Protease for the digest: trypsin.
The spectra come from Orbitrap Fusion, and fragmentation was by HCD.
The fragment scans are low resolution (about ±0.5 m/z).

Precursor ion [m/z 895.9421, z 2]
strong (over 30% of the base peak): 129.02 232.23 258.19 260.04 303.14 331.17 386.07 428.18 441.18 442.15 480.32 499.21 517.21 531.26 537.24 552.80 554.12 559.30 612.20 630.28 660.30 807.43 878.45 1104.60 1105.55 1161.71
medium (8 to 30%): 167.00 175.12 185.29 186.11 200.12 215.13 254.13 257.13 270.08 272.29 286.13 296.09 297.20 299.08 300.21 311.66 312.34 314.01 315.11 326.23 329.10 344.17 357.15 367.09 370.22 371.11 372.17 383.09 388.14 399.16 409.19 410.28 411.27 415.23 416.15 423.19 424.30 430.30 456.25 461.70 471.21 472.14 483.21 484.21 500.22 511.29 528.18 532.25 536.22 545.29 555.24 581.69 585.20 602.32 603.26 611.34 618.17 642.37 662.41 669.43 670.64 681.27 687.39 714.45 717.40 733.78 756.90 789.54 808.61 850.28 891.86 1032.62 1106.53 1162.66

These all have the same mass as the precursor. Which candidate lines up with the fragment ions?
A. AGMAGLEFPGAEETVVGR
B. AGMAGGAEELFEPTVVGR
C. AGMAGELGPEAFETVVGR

C fits best.

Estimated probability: 99%
Ions assigned: [(129.02, "b(2)"), (175.12, "y(1)"), (215.13, "y(2)-17"), (232.23, "y(2)"), (260.04, "b(3)"), (303.14, "a(4)"), (331.17, "y(3) or b(4)"), (370.22, "b(5)-18"), (388.14, "b(5)"), (430.30, "y(4)"), (499.21, "b(6)-18"), (517.21, "b(6)"), (531.26, "y(5)"), (532.25, "y(5) 13C"), (552.80, "y(10)(2+)"), (602.32, "a(7)"), (612.20, "b(7)-18"), (630.28, "b(7)"), (642.37, "y(6)-18"), (660.30, "y(6)"), (687.39, "b(8)"), (807.43, "y(7)"), (808.61, "y(7) 13C"), (878.45, "y(8)"), (1104.60, "y(10)"), (1105.55, "y(10) 13C"), (1161.71, "y(11)"), (1162.66, "y(11) 13C")]